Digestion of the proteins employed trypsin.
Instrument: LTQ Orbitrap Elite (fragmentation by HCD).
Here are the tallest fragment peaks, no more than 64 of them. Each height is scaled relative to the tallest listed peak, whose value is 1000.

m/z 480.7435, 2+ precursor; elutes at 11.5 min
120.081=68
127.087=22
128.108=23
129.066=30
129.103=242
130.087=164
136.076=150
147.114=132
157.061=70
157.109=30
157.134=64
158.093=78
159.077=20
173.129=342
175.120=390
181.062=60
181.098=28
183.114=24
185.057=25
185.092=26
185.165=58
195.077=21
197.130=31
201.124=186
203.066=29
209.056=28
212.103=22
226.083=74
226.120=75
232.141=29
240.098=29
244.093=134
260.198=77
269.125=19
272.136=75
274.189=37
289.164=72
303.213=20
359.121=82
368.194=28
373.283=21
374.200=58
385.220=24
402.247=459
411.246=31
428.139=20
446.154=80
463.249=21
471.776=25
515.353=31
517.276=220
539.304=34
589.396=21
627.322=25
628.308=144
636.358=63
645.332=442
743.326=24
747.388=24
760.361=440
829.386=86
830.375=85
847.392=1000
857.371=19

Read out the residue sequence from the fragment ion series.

Precursor neutral mass is 959.472 Da (m/z 480.7435, charge state 2+).

y ions in order from the C-terminus, measured from water plus a proton (19.018):
y1 175.120: +156.102 = R
y2 289.164: +114.044 = N
y3 402.247: +113.083 = L/I
y4 517.276: +115.029 = D
y5 645.332: +128.056 = Q
y6 760.361: +115.029 = D
y7 847.392: +87.031 = S
Intact peptide (MH+) less the final y ion: 113.09 = L/I

ISDQDLNR matches; calculated mass 959.467 Da. The steps do not tell L from I, so the letters chosen there are not shown by the ladders.

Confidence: 99%
Labelled peaks:
m/z 157.109: y1-H2O
m/z 158.093: y1-NH3
m/z 173.129: a2
m/z 175.120: y1
m/z 183.114: b2-H2O
m/z 185.057: internal SD-H2O
m/z 201.124: b2
m/z 203.066: internal SD
m/z 244.093: internal DQ
m/z 272.136: y2-NH3
m/z 289.164: y2
m/z 359.121: internal DQD
m/z 385.220: y3-NH3
m/z 402.247: y3
m/z 446.154: internal SDQD
m/z 517.276: y4
m/z 627.322: y5-H2O
m/z 628.308: y5-NH3
m/z 645.332: y5
m/z 760.361: y6
m/z 829.386: y7-H2O
m/z 830.375: y7-NH3
m/z 847.392: y7